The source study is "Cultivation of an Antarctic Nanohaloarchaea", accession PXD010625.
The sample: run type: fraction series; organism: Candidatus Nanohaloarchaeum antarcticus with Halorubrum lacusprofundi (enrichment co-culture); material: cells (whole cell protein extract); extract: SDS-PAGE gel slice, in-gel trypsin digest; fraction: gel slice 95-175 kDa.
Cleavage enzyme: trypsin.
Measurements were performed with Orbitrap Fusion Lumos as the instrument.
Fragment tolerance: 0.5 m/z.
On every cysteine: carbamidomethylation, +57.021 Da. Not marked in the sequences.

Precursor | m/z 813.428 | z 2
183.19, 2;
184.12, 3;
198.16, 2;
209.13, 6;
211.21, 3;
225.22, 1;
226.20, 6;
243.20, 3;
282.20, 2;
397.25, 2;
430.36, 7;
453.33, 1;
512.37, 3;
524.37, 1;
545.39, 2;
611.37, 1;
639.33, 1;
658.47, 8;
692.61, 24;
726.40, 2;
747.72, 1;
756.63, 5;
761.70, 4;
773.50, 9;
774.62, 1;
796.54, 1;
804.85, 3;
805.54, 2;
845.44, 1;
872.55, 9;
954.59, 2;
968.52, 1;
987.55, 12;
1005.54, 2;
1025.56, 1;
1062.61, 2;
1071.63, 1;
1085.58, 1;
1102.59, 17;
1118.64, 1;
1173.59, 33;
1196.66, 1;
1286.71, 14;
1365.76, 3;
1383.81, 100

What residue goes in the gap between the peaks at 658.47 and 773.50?
Peak-to-peak difference 115.03; matches aspartate (D), residue mass 115.03.

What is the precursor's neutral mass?
Subtract 1.00728 from the m/z and multiply the result by 2: 1624.841 Da.

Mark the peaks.
430.36 -> y4; 545.39 -> y5; 658.47 -> y6; 773.50 -> y7; 872.55 -> y8; 987.55 -> y9; 1102.59 -> y10; 1173.59 -> y11; 1286.71 -> y12; 1383.81 -> y13; 692.61 -> y13++; 243.20 -> b2; 453.33 -> b4; 524.37 -> b5; 968.52 -> b9; 1196.66 -> b11; 1365.76 -> y13-H2O; 225.22 -> b2-H2O; 226.20 -> b2-NH3; 774.62 -> y7 M+1

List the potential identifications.
NKPLADDVDLDAIAR
Assignment confidence: 99%

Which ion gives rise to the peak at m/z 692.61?
Peak at m/z 692.61, assigned y13++: the last 13 residues (PLADDVDLDAIAR), charge 2+.

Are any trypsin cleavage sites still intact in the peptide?
No.